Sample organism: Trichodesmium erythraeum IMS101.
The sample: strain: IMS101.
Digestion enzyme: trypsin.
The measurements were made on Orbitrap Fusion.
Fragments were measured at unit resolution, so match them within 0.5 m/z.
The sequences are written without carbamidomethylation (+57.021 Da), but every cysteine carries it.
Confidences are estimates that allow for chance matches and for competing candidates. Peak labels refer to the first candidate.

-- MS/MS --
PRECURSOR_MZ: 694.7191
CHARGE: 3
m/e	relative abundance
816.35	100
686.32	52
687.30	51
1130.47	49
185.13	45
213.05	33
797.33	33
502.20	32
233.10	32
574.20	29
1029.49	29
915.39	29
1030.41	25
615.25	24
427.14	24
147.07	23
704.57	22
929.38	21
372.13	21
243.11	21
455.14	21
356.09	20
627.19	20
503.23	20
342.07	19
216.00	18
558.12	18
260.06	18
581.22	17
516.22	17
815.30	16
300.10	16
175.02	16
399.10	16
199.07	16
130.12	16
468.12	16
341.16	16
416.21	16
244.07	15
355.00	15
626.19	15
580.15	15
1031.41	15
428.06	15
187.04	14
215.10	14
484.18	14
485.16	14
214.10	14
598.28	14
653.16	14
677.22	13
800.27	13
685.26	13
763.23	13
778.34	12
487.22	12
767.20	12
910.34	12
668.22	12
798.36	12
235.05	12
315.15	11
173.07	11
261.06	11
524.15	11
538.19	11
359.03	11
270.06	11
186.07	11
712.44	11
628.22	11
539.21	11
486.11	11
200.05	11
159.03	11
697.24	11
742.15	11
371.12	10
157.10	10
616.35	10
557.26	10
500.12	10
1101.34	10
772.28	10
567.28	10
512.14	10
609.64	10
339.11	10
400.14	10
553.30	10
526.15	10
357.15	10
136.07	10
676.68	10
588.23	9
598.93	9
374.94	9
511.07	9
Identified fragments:
147.07	y1
260.06	y2
502.20	y4
615.25	y5
686.32	y6
929.38	y8
1030.41	y9
213.05	b2
455.14	b4
512.14	b5
910.34	b9
243.11	y2-NH3
371.12	y3-NH3
598.28	y5-NH3
797.33	y7-NH3
185.13	a2
484.18	y4-H2O or a5
616.35	y5 iso1
798.36	y7-NH3 iso1
1031.41	y9 iso1
First choice: VLIEGLSPTAATDQAINQIK
Confidence: firm, 99%
PTMs: none; Theoretical neutral mass: 2081.1368 Da; Matched intensity: 26%; Bonds covered: 11 of 19; From protein: Extracellular solute-binding protein, family 1 (Tery_4188, Q10X32); Position in protein: 434-453; Species: Trichodesmium erythraeum; Measured neutral mass: 2081.135 Da; Order not shown by the fragments: V1-L2, I3-E4, L6-T9, D13-Q14, N17-Q18